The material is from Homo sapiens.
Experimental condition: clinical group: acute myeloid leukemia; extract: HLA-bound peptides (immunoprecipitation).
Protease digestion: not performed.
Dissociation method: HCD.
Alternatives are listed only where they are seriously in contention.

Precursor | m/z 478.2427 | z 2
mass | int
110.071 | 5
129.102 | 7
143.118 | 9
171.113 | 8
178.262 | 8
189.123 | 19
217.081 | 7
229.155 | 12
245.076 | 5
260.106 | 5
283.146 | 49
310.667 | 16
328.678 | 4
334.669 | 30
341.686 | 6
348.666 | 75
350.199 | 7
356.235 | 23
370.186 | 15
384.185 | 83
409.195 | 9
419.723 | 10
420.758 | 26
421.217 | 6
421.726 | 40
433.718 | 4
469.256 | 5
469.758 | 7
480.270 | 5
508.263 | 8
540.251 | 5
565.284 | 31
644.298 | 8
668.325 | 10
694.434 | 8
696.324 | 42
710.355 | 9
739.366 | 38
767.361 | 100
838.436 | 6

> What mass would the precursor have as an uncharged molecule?
The calculation (m/z − 1.00728) × 2 returns 954.471 Da.

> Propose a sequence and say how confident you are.
DRHVGMAVA
Estimated confidence: 99%
Alternatives: none

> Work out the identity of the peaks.
110.071 (H immonium), 171.113 (y2-18), 189.123 (y2), 260.106 (internal-GMA), 283.146 (b5(2+)), 348.666 (b6(2+)), 384.185 (b7(2+)), 409.195 (b3), 433.718 (b8(2+)), 480.270 (a4), 508.263 (b4), 565.284 (b5), 668.325 (a6), 696.324 (b6), 739.366 (a7), 767.361 (b7)

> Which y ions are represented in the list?
y2.

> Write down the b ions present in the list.
b3, b4, b5, b6, b7 and b8.